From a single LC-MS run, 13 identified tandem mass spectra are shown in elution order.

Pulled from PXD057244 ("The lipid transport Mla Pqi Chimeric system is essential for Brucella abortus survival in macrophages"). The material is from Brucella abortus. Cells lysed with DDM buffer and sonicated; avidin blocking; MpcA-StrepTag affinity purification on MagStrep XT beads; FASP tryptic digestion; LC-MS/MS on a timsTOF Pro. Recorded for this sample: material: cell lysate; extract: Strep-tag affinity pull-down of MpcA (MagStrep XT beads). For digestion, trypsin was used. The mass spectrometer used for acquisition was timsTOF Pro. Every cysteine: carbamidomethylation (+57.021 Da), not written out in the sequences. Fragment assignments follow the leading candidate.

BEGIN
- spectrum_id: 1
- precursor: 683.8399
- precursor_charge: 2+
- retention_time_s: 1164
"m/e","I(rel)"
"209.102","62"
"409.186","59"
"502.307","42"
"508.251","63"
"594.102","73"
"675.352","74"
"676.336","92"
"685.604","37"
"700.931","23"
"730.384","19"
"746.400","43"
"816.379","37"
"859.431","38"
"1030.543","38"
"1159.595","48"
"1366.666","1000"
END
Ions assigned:
| m/z | ion |
|---|---|
| 209.102 | b2+ |
| 409.186 | b4+ |
| 508.251 | b5+ |
| 859.431 | y8+ |
| 1366.666 | parent+ |
Proposed sequence: HAEAVNALEEAGR - very likely
Calculated mass: 1365.6637 Da | Bond coverage: 3 of 12 | Observed mass: 1365.665 Da | Order not shown by the fragments: H1-A2, E3-A4, N6-R13

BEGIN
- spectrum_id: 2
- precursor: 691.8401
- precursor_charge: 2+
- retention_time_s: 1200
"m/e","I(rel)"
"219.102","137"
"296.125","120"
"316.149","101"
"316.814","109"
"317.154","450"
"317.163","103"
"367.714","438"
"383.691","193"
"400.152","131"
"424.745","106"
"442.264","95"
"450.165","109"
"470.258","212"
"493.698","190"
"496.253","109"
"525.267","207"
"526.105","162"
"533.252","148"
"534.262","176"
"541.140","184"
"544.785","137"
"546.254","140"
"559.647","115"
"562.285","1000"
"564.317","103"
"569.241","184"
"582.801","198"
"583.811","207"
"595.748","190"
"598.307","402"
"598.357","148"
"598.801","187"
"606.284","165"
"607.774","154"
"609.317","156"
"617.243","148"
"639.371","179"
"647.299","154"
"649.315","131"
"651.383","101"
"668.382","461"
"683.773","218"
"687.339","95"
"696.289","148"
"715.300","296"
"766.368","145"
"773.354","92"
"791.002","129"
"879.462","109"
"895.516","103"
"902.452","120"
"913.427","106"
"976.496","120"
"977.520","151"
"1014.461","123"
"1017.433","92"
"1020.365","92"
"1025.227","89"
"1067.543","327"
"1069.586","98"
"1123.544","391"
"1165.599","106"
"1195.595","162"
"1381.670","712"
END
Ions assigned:
| m/z | ion |
|---|---|
| 219.102 | y2+ |
| 316.149 | y3+ |
| 442.264 | a5+ |
| 470.258 | b5+ |
| 525.267 | b11-H2O++ |
| 534.262 | b11++ |
| 562.285 | y11++ |
| 582.801 | b12++ |
| 598.357 | b6+ |
| 609.317 | b13-H2O++ |
| 617.243 | y6+ |
| 651.383 | b7-H2O+ |
| 696.289 | y7-H2O+ |
| 913.427 | y9+ |
| 1067.543 | b11+ |
| 1123.544 | y11+ |
Proposed sequence: STAPLKAPEGDPAE - very likely
Calculated mass: 1381.6725 Da | Bond coverage: 6 of 13 | Observed mass: 1381.666 Da | Order not shown by the fragments: S1-A3, P4-L5, A7-P8, E9-D11, A13-E14

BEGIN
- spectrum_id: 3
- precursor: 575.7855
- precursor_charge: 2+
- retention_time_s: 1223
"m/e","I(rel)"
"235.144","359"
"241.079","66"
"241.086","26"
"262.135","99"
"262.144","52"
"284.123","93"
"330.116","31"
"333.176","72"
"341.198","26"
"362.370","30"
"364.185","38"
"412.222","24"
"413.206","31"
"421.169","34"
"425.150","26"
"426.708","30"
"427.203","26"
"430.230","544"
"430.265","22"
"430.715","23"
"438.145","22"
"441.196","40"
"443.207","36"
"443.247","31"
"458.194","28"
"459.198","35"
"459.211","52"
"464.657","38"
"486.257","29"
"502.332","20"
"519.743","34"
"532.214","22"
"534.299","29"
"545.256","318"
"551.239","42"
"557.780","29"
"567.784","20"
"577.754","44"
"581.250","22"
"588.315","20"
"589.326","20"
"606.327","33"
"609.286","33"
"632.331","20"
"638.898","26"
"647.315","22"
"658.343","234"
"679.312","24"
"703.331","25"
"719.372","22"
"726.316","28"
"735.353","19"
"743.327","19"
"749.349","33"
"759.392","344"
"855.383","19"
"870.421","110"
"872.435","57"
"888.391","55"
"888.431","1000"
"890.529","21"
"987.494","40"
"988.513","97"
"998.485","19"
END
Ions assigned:
| m/z | ion |
|---|---|
| 235.144 | a2+ |
| 262.144 | y2+ |
| 284.123 | internal-DPA |
| 333.176 | y3+ |
| 364.185 | a3+ |
| 412.222 | y4-H2O+ |
| 413.206 | y4-NH3+ |
| 430.230 | y4+ |
| 443.247 | internal-VETI |
| 459.211 | internal-ETID |
| 545.256 | y5+ |
| 658.343 | y6+ |
| 703.331 | b6-H2O+ |
| 759.392 | y7+ |
| 870.421 | y8-H2O+ |
| 888.431 | y8+ |
| 987.494 | y9+ |
Proposed sequence: YVETIDPADK - near certain
Calculated mass: 1149.5554 Da | Bond coverage: 8 of 9 | Observed mass: 1149.556 Da | Order not shown by the fragments: D9-K10

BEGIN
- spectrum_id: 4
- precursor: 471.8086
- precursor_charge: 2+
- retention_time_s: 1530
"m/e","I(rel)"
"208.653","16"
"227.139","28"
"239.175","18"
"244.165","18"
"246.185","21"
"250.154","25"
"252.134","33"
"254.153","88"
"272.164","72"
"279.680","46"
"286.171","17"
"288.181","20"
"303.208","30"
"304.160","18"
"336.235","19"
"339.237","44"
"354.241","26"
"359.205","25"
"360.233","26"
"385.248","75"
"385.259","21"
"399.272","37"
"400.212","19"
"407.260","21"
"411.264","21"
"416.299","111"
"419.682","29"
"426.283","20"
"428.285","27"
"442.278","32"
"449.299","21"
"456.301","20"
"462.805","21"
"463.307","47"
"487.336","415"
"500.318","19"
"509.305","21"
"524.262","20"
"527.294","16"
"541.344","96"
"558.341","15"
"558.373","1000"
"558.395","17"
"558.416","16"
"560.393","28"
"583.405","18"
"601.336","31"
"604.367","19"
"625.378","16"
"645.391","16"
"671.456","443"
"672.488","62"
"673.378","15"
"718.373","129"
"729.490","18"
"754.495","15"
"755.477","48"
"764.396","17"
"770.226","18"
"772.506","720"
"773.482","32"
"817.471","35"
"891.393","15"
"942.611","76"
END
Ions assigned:
| m/z | ion |
|---|---|
| 244.165 | a3+ |
| 254.153 | b3-H2O+ |
| 272.164 | b3+ |
| 336.235 | y6++ |
| 385.248 | b4+ |
| 399.272 | y3-NH3+ |
| 416.299 | y3+ |
| 462.805 | parent-H2O++ |
| 487.336 | y4+ |
| 509.305 | b6-H2O+ |
| 541.344 | y5-NH3+ |
| 558.373 | y5+ |
| 671.456 | y6+ |
| 754.495 | y7-H2O+ |
| 755.477 | y7-NH3+ |
| 772.506 | y7+ |
| 942.611 | parent+ |
Proposed sequence: GITIAALKR - near certain
Calculated mass: 941.6022 Da | Bond coverage: 5 of 8 | Observed mass: 941.603 Da | Order not shown by the fragments: G1-I2, L7-R9

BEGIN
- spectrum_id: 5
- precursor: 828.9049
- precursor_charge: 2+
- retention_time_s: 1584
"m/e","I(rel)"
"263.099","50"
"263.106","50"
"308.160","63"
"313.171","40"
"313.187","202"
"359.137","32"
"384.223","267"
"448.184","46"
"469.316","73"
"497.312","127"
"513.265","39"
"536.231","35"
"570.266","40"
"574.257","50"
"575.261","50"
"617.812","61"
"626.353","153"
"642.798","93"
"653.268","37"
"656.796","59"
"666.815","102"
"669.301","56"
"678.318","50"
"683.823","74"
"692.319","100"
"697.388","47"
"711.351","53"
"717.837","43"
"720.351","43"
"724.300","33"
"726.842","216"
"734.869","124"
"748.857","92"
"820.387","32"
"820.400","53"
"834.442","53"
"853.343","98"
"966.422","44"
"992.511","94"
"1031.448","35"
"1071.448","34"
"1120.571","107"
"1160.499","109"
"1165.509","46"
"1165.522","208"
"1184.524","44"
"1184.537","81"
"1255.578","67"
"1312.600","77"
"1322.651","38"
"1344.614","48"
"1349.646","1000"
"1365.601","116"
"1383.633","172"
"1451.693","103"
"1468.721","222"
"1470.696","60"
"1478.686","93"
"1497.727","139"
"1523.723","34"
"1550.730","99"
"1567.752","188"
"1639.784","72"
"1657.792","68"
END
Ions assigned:
| m/z | ion |
|---|---|
| 308.160 | y3+ |
| 313.187 | b3+ |
| 384.223 | b4+ |
| 448.184 | internal-NDFA |
| 469.316 | a5+ |
| 497.312 | b5+ |
| 617.812 | b12++ |
| 626.353 | b6+ |
| 666.815 | b13-NH3++ |
| 697.388 | b7+ |
| 748.857 | b14++ |
| 820.387 | parent-NH3++ |
| 834.442 | b8+ |
| 992.511 | b10+ |
| 1031.448 | y10+ |
| 1120.571 | b11+ |
| 1160.499 | y11+ |
| 1255.578 | y12-H2O+ |
| 1344.614 | y13+ |
| 1349.646 | b13+ |
| 1478.686 | b14-H2O+ |
| 1550.730 | b15-NH3+ |
| 1567.752 | b15+ |
Proposed sequence: LAQAIEAHGTQNDFAA - near certain
Calculated mass: 1655.7903 Da | Bond coverage: 12 of 15 | Observed mass: 1655.795 Da | Order not shown by the fragments: L1-Q3, G9-T10

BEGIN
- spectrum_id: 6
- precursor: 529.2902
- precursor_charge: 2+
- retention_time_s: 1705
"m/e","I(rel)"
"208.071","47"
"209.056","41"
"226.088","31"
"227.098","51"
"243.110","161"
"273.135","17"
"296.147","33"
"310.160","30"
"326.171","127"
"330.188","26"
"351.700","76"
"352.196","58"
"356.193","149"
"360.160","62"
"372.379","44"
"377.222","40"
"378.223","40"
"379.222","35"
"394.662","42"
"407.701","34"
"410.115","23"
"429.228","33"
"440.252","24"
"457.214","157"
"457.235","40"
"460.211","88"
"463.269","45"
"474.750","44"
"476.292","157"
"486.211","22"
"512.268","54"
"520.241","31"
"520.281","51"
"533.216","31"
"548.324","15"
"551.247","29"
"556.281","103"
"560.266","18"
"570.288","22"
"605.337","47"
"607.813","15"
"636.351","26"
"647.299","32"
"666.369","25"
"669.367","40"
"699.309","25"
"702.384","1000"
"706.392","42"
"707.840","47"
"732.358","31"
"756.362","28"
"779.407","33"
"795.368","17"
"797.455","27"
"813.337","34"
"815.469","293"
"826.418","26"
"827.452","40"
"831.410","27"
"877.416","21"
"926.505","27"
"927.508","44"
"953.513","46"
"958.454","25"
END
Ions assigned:
| m/z | ion |
|---|---|
| 243.110 | b2+ |
| 326.171 | internal-PEV |
| 330.188 | internal-VMV |
| 351.700 | y6++ |
| 356.193 | b3+ |
| 360.160 | internal-EVM |
| 377.222 | y3+ |
| 457.214 | internal-PEVM |
| 463.269 | y8-H2O++ |
| 476.292 | y4+ |
| 520.281 | parent-H2O++ |
| 556.281 | internal-PEVMV |
| 605.337 | y5+ |
| 702.384 | y6+ |
| 795.368 | b7-NH3+ |
| 797.455 | y7-H2O+ |
| 815.469 | y7+ |
| 926.505 | y8-NH3+ |
Proposed sequence: NQLPEVMVK - near certain
Calculated mass: 1056.5638 Da | Bond coverage: 5 of 8 | Observed mass: 1056.566 Da | Order not shown by the fragments: N1-Q2, M7-K9

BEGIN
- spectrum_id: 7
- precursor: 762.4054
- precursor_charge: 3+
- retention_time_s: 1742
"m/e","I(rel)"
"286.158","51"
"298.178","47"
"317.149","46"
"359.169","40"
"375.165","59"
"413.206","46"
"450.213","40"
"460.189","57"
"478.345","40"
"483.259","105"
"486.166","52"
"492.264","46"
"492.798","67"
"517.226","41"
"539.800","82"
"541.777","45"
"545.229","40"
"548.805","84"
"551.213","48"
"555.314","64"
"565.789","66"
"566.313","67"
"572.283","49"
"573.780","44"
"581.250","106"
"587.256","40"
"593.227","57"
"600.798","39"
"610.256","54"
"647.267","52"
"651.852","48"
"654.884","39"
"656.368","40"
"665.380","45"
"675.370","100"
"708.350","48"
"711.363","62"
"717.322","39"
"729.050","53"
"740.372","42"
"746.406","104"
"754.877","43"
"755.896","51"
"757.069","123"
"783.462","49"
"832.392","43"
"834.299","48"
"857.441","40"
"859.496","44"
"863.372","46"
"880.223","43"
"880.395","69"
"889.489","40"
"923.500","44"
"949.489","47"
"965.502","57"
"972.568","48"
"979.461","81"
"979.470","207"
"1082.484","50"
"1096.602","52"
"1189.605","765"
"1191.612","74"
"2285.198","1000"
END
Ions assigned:
| m/z | ion |
|---|---|
| 483.259 | b9-H2O++ |
| 492.264 | b9++ |
| 539.800 | b10-H2O++ |
| 548.805 | b10++ |
| 555.314 | b5+ |
| 651.852 | y11++ |
| 857.441 | y15-NH3++ |
| 863.372 | y7-NH3+ |
| 880.395 | y7+ |
| 965.502 | b9-H2O+ |
| 979.461 | y8+ |
| 1096.602 | b10+ |
| 1189.605 | y10+ |
| 2285.198 | parent+ |
Proposed sequence: TPDKLQQATLPIVSNTDCRK - very likely
Calculated mass: 2284.1845 Da | Bond coverage: 5 of 19 | Observed mass: 2284.194 Da | Order not shown by the fragments: T1-L5, Q6-T9, P11-I12, S14-K20

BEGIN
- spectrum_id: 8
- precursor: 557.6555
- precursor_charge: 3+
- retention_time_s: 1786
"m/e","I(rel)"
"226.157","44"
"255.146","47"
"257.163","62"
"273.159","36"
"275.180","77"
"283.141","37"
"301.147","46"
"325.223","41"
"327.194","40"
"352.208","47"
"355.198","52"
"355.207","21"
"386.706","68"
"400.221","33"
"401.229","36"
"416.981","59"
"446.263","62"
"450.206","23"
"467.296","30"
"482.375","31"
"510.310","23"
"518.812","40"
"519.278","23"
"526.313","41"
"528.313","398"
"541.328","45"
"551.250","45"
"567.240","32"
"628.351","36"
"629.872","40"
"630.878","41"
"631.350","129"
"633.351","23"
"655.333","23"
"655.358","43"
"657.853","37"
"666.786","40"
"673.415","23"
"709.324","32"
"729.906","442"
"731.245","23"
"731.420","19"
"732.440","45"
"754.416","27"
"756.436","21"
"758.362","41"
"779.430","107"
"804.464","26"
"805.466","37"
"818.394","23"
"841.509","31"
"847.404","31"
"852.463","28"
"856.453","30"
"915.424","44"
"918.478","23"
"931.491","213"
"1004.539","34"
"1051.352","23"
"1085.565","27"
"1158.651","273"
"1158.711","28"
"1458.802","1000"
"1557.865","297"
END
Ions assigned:
| m/z | ion |
|---|---|
| 226.157 | internal-PK |
| 257.163 | y2-H2O+ |
| 325.223 | internal-VPK |
| 355.198 | internal-PKE |
| 528.313 | y5+ |
| 631.350 | internal-PKEYI |
| 729.906 | y14++ |
| 754.416 | b15-NH3++ |
| 779.430 | y15++ |
| 804.464 | y7+ |
| 1158.651 | y10+ |
| 1458.802 | y14+ |
| 1557.865 | y15+ |
Proposed sequence: IVGGSVPKEYIPGVQK - very likely
Calculated mass: 1669.9403 Da | Bond coverage: 5 of 15 | Observed mass: 1669.945 Da | Order not shown by the fragments: G3-V6, P7-E9, Y10-I11, P12-K16

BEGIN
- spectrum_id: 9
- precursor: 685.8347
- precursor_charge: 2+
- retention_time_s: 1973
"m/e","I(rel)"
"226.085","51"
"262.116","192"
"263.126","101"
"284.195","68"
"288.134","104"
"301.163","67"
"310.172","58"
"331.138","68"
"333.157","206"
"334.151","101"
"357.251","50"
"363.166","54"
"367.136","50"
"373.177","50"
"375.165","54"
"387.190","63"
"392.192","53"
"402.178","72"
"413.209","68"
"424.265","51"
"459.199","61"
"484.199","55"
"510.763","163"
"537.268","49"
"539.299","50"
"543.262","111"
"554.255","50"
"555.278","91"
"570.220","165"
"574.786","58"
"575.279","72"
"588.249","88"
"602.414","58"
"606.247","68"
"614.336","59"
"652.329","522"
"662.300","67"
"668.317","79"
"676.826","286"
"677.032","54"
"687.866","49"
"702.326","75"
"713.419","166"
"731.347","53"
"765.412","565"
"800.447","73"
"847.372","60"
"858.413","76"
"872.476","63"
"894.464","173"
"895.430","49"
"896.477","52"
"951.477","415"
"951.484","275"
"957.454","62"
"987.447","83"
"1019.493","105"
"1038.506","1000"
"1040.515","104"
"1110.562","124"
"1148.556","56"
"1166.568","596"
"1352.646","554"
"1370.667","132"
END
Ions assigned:
| m/z | ion |
|---|---|
| 262.116 | b3+ |
| 310.172 | y2+ |
| 333.157 | b4+ |
| 363.166 | internal-FGAS |
| 387.190 | internal-SGEI |
| 402.178 | b5-H2O+ |
| 459.199 | b6-H2O+ |
| 510.763 | y9-H2O++ |
| 555.278 | y10++ |
| 574.786 | y11-H2O++ |
| 575.279 | y11-NH3++ |
| 588.249 | b7-H2O+ |
| 606.247 | b7+ |
| 652.329 | y5+ |
| 676.826 | parent-H2O++ |
| 765.412 | y6+ |
| 894.464 | y7+ |
| 951.477 | y8+ |
| 1038.506 | y9+ |
| 1148.556 | y11-H2O+ |
| 1166.568 | y11+ |
Proposed sequence: GFGASGEINDLYK - near certain
Calculated mass: 1369.6514 Da | Bond coverage: 8 of 12 | Observed mass: 1369.655 Da | Order not shown by the fragments: G1-F2, N9-L11, Y12-K13

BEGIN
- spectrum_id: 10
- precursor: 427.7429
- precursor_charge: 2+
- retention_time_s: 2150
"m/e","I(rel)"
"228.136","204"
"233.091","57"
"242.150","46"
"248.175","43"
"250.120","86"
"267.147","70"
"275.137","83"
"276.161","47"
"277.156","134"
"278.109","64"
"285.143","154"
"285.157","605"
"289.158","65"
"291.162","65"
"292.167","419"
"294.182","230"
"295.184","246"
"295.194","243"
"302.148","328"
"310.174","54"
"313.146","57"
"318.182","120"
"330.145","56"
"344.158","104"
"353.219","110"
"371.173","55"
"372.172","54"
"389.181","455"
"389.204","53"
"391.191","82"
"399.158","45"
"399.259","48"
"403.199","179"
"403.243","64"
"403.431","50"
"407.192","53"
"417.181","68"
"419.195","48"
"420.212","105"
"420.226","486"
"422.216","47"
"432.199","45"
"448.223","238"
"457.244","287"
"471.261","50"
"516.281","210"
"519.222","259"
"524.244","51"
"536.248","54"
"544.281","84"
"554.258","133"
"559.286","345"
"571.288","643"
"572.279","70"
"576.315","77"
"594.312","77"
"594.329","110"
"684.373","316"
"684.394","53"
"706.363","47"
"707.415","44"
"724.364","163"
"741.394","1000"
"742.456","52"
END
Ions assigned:
| m/z | ion |
|---|---|
| 277.156 | y2-NH3+ |
| 285.157 | internal-GLN |
| 294.182 | y2+ |
| 457.244 | y3+ |
| 544.281 | b5-NH3+ |
| 554.258 | y4-NH3+ |
| 571.288 | y4+ |
| 684.373 | y5+ |
| 724.364 | y6-NH3+ |
| 741.394 | y6+ |
Proposed sequence: LGLNYKF - near certain
Calculated mass: 853.4698 Da | Bond coverage: 5 of 6 | Observed mass: 853.471 Da | Order not shown by the fragments: K6-F7

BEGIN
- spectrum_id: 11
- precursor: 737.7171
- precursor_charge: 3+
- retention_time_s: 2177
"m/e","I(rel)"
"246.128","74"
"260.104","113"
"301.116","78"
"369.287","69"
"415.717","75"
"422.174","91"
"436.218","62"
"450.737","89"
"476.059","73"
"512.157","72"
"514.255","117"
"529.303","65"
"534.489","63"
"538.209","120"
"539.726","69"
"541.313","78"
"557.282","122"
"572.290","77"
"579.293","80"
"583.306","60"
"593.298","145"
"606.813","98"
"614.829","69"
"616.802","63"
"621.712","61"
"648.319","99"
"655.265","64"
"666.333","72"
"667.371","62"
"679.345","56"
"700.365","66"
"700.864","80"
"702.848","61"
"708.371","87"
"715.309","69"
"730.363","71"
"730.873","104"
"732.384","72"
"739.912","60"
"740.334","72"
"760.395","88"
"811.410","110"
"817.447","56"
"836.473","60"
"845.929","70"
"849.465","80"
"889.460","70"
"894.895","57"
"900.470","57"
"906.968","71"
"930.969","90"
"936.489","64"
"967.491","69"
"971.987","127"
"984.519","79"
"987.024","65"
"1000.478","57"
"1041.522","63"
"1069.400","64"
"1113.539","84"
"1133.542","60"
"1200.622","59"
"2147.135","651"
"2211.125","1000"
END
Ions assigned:
| m/z | ion |
|---|---|
| 450.737 | y8++ |
| 514.255 | b5+ |
| 529.303 | y5-CH4SO+ |
| 557.282 | b11++ |
| 593.298 | y5+ |
| 606.813 | b12++ |
| 760.395 | b15++ |
| 811.410 | y7-H2O+ |
| 836.473 | y8-CH4SO+ |
| 849.465 | y16++ |
| 900.470 | y8+ |
| 906.968 | y17++ |
| 967.491 | b10-NH3+ |
| 984.519 | b10+ |
| 1113.539 | b11+ |
Proposed sequence: LGVEDVAKGDEVVAHVAEVM(+15.99)K - very likely
Calculated mass: 2210.1253 Da | Bond coverage: 8 of 20 | Observed mass: 2210.129 Da | Order not shown by the fragments: L1-E4, V6-D10, A14-H15, A17-K21

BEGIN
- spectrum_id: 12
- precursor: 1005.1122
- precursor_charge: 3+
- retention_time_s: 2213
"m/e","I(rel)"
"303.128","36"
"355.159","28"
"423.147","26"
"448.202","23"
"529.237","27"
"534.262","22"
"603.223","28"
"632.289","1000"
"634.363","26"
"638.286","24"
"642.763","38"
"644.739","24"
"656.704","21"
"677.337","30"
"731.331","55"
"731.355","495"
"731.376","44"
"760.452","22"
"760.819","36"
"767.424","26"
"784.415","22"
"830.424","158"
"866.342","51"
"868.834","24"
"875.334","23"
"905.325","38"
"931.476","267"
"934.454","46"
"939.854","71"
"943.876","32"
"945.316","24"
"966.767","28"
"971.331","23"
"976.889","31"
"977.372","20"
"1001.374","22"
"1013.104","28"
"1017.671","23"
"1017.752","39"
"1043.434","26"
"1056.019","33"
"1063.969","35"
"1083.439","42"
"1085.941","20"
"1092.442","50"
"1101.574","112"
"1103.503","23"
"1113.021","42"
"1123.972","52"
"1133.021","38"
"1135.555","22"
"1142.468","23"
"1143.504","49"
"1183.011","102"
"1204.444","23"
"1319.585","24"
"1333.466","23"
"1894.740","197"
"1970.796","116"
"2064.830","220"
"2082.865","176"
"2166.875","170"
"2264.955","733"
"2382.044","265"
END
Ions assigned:
| m/z | ion |
|---|---|
| 303.128 | internal-SQS |
| 423.147 | internal-DSYG |
| 448.202 | y4+ |
| 632.289 | y6+ |
| 731.355 | y7+ |
| 830.424 | y8+ |
| 905.325 | b9+ |
| 931.476 | y9+ |
| 945.316 | b10-NH3+ |
| 1101.574 | y11+ |
| 1103.503 | y22-H2O++ |
| 1204.444 | b13+ |
| 1333.466 | b14+ |
| 1894.740 | b19-H2O+ |
| 2064.830 | b21-H2O+ |
| 2082.865 | b21+ |
| 2166.875 | b22-NH3+ |
| 2264.955 | b23-H2O+ |
| 2382.044 | b24+ |
Proposed sequence: SGSQSNDNDGGQGETLDSYGLTVVPSEDGK - very likely
Calculated mass: 3012.3068 Da | Bond coverage: 9 of 29 | Observed mass: 3012.315 Da | Order not shown by the fragments: S1-D9, G10-G13, T15-Y19, G20-L21, P25-S26, E27-K30

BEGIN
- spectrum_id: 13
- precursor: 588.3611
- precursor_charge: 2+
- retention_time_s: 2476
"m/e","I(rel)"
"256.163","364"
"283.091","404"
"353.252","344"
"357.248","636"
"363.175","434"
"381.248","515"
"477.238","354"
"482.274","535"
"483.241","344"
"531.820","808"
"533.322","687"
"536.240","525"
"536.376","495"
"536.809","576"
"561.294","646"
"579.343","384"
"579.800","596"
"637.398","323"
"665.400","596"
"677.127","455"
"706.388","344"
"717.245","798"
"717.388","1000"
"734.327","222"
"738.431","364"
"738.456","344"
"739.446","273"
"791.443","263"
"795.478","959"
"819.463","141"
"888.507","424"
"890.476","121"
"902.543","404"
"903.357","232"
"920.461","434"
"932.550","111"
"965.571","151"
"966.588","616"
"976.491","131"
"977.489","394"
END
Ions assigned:
| m/z | ion |
|---|---|
| 353.252 | a4+ |
| 357.248 | y3+ |
| 381.248 | b4+ |
| 531.820 | y12++ |
| 637.398 | a8+ |
| 665.400 | b8+ |
| 738.456 | y8+ |
| 795.478 | y9+ |
| 819.463 | b10+ |
| 932.550 | b11+ |
| 965.571 | y11+ |
Proposed sequence: LPGLGGGLPGLPK - near certain
Calculated mass: 1174.7074 Da | Bond coverage: 7 of 12 | Observed mass: 1174.708 Da | Order not shown by the fragments: G3-L4, G6-L8, P9-G10, P12-K13